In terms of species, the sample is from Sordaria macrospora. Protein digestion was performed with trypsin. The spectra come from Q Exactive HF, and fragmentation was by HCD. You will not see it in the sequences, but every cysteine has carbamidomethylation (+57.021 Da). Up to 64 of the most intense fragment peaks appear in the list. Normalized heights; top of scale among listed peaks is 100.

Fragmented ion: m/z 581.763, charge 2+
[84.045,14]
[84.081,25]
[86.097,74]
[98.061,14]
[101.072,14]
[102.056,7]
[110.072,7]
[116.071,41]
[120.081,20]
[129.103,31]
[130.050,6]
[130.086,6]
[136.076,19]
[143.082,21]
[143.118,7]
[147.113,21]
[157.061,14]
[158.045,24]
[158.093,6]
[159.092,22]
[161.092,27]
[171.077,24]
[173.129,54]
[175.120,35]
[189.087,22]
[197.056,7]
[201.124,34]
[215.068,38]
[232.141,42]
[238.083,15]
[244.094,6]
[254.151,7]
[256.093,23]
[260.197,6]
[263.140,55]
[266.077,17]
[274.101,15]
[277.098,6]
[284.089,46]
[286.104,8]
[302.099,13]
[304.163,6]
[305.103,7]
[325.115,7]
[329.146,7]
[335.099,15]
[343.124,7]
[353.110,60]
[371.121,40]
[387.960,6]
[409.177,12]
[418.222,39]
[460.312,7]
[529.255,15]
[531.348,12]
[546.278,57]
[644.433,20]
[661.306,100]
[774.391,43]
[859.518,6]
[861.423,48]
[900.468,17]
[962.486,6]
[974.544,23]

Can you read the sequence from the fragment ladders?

A neutral mass of 1161.511 Da follows from the precursor at m/z 581.763 with charge 2+.

y ladder from the C-terminus, baseline water + proton = 19.018:
y1 175.120: +156.102 = R
y2 232.141: +57.021 = G
y3 418.222: +186.081 = W
y4 546.278: +128.056 = Q
y5 661.306: +115.028 = D
y6 774.391: +113.085 = L/I
y7 861.423: +87.032 = S
Taking the last y ion from MH+ leaves 301.10 = possibly D + W (order not shown)

The b ions, taken from the N-terminus, build up from a proton (1.007):
b1 158.045: +157.038 = E with the terminal +27.99
b2 215.068: +57.023 = G
b3 302.099: +87.031 = S

The match is (fo)-EGSSLDQWGR (calculated mass 1161.505 Da). The steps do not tell L from I, so the letters chosen there are not shown by the ladders.

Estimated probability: 0.90
Ion assignments:
y1 175.120
y2 232.141
y3 418.222
y4 546.278
y5 661.306
y6 774.391
y7 861.423
b1 158.045
b2 215.068
b3 302.099
y1-NH3 158.093
y4-NH3 529.255
b2-H2O 197.056
b3-H2O 284.089
b4-H2O 371.121
a1 130.050
a3 274.101
int(SL-CO) 173.129
int(SL) 201.124
int(DQ) 244.094
imm. E-H2O 84.045
imm. L/I 86.097
imm. Q 101.072
imm. E 102.056
imm. W 159.092